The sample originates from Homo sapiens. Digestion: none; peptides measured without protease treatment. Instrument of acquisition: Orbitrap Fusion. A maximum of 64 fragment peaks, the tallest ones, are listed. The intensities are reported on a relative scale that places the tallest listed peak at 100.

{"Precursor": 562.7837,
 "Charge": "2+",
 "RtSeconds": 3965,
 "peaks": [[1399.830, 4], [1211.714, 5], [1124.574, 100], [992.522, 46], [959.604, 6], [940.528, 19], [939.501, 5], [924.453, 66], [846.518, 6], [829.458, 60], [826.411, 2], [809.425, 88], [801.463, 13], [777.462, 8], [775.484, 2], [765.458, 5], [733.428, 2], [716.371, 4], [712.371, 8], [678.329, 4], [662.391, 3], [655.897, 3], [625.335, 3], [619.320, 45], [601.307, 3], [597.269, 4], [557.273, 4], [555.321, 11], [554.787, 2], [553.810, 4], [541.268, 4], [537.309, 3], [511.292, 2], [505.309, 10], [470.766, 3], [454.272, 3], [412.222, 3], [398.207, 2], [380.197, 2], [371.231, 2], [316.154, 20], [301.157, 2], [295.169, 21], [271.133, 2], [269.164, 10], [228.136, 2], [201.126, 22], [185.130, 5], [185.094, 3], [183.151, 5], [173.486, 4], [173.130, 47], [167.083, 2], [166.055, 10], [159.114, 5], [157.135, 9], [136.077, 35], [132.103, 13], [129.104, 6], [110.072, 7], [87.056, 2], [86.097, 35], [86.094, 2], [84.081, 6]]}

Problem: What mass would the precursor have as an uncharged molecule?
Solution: Computed: 1123.553 Da. Method: (m/z − 1.00728) × 2.

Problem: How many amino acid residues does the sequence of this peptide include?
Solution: Peptide length = 10 residues.

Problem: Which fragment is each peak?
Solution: 132.103 y1 +L, 269.164 y2 +H, 398.207 y3 +E, 511.292 y4 +L, 625.335 y5 +N, 712.371 y6 +S, 809.425 y7 +P, 924.453 y8 +D, 201.126 b2 +SL, 316.154 b3 +D, 380.197 y3-H2O, 173.130 a2, 1124.574 prec, 412.222 int PSNL, 541.268 int PSNLE, 678.329 int PSNLEH, 86.097 Imm-L/I, 87.056 Imm-N, 110.072 Imm-H

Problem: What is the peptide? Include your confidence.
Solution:
* SLDPSNLEHL 0.99
Probably mixed in: ALYSKGILLM[Oxidation]/2 at m/z 562.82, with 166.055 y1, 185.130 b2, 505.309 y4, 733.428 b7, 777.462 y7, 846.518 b8, 940.528 y8, 959.604 b9